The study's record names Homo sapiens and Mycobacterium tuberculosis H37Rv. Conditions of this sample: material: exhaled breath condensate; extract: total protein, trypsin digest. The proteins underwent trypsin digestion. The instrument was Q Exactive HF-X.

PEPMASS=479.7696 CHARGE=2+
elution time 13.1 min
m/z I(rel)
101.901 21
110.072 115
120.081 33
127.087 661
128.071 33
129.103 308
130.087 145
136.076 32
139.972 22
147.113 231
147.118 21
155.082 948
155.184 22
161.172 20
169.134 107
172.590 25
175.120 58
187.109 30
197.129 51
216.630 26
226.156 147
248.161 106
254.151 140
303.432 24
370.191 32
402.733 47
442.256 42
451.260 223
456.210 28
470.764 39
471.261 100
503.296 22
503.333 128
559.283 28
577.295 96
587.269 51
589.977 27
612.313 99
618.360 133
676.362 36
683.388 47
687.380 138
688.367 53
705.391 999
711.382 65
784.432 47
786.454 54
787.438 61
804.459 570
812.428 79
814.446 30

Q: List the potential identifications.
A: DKPN(+0.98)RVTK
Confidence: secure, 99%
Also possible: -

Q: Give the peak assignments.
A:
y1-H2O: 129.103
y1: 147.113
y1-NH3: 130.087
y5: 618.360
y4: 503.333
y2: 248.161
precursor-NH3++: 471.261
b5: 612.313
b7: 812.428
b6: 711.382
a7: 784.432
a6: 683.388
precursor-H2O++: 470.764
b4: 456.210

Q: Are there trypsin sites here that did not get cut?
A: The enzyme failed to cut after R5, giving a count of 1.

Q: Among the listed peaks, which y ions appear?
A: y1, y2, y4 and y5.

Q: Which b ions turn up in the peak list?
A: b4, b5, b6 and b7.

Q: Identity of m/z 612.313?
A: You are looking at b5 at m/z 612.313, which corresponds to the first 5 residues (DKPNR), charge 1+.